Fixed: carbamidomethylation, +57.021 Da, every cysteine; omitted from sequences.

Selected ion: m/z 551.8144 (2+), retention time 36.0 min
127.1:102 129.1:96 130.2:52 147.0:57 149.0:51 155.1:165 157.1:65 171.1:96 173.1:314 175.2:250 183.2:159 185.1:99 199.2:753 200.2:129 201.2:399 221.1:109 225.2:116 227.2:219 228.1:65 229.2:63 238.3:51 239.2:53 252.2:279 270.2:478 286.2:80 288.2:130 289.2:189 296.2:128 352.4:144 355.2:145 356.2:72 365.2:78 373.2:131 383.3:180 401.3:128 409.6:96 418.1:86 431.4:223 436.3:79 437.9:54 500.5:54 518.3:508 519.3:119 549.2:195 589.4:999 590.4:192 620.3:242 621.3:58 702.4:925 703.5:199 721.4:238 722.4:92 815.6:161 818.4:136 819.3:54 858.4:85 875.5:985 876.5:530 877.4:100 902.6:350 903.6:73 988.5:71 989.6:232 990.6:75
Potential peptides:
1. LSSILASGAQR (very high)
Mods: none; Molecular formula: C46H83N15O16; Calculated monoisotopic mass: 1101.6142 Da; Matched intensity: 49%; Bonds covered: 8 of 10; Species: Mycolicibacterium smegmatis; Residues whose order the peaks leave open: G8-Q10
Labelled peaks: {"y6": 589.4, "y7": 702.4, "y5": 518.3, "b3-H2O": 270.2, "b2": 201.2, "y9": 902.6, "a2": 173.1, "y1": 175.2, "y10": 989.6, "y4": 431.4, "y7 isotope": 703.5, "y6 isotope": 590.4, "b4-H2O": 383.3, "y8": 815.6, "b2-H2O": 183.2, "a4": 373.2, "b3": 288.2, "b4": 401.3, "y5 isotope": 519.3, "y10 isotope": 990.6, "y9 isotope": 903.6, "y1-H2O": 157.1}

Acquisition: The sample originates from Mycolicibacterium smegmatis. Protease: trypsin. Instrument: Orbitrap Fusion. MS2 resolution: low (0.5 m/z tolerance).